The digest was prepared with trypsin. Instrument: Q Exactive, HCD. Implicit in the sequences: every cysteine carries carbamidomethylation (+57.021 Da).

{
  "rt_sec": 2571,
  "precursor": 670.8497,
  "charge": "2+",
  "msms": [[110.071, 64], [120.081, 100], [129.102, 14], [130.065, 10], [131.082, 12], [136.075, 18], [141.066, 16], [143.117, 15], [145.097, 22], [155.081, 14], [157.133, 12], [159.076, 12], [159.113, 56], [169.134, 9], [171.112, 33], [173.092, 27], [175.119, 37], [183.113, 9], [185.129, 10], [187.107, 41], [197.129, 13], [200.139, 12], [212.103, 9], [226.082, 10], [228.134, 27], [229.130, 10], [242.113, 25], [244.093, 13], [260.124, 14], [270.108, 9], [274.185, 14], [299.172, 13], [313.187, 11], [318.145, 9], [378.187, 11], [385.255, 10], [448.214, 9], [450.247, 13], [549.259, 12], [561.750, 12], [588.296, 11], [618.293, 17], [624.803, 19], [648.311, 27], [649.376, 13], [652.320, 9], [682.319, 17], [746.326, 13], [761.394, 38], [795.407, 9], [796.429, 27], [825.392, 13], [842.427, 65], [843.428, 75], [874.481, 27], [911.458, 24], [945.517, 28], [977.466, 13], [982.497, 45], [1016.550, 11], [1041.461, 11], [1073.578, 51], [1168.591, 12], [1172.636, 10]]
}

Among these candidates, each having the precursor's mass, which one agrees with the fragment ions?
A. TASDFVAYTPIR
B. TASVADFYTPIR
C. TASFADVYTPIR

Option B: TASVADFYTPIR. The b and y ion matches total 6 for A, 8 for B and 6 for C.

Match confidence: 0.99
Interpreted peaks: 120.081 Imm-F, 136.075 Imm-Y, 145.097 a2, 155.081 b2-H2O, 173.092 b2, 175.119 y1, 242.113 b3-H2O, 260.124 b3, 385.255 y3, 796.429 y6, 911.458 y7, 982.497 y8, 1168.591 y10